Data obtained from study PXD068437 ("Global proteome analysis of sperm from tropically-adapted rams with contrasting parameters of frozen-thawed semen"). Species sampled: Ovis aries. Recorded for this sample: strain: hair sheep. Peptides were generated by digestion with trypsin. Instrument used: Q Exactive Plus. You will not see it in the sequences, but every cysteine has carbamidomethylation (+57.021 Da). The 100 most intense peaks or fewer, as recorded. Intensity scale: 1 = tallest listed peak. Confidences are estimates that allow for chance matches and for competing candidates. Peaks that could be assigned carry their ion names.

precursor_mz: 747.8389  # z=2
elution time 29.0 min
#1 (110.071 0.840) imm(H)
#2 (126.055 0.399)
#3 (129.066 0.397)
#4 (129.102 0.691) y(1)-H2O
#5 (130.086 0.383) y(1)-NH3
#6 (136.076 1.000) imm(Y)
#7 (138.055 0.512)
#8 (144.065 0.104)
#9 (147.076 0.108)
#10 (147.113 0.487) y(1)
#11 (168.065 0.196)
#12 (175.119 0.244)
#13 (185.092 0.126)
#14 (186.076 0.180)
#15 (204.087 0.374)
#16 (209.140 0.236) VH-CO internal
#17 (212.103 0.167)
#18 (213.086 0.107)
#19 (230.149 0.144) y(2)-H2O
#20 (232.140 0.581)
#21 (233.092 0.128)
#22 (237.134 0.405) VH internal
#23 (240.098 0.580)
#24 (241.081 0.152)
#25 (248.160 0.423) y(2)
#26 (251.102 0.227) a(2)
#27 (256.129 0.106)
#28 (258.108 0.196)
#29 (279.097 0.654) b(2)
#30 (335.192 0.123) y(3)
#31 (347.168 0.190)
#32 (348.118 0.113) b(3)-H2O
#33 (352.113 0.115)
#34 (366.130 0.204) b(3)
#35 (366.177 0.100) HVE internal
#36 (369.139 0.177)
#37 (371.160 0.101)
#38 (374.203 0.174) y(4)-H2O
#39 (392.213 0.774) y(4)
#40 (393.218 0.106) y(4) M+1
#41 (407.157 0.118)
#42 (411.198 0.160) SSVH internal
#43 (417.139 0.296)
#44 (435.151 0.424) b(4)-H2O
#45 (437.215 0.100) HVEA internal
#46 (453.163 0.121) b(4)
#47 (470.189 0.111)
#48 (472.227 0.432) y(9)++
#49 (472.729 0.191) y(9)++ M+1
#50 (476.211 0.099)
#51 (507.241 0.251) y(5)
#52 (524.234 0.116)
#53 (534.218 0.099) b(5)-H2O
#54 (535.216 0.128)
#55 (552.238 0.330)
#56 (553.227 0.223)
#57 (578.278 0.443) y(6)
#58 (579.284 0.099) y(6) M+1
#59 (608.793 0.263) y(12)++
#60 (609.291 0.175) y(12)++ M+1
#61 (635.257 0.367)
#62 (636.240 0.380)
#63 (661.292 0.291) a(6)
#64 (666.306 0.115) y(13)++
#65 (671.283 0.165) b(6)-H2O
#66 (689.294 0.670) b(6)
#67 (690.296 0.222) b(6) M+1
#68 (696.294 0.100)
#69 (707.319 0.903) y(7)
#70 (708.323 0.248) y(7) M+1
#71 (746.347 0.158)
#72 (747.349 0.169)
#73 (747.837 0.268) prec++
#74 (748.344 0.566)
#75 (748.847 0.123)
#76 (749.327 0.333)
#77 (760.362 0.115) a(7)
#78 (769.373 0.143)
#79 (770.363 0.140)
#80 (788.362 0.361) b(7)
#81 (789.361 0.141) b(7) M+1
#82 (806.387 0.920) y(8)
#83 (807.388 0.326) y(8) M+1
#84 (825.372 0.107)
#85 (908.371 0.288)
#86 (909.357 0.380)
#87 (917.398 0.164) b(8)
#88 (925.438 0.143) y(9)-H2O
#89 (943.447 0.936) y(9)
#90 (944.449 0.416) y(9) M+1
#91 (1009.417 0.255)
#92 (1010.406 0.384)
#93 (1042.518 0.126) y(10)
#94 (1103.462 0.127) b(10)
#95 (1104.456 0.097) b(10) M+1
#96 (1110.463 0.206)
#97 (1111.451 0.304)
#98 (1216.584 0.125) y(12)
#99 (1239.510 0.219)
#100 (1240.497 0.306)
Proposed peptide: YDSSVHVEADGSTK
P(correct): 99%
Also possible: none
Modified residues: none
Molecular formula: C62H95N17O26
Calculated mass: 1493.6634 Da
Precursor error: -0.1 ppm
Share of listed intensity explained: 59%
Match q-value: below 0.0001
Protein match: Calcium binding tyrosine phosphorylation regulated (CABYR, A0AC11CQT3)
Position in protein: 365-378
Observed mass: 1493.663 Da
Order not fixed by the main ion series: none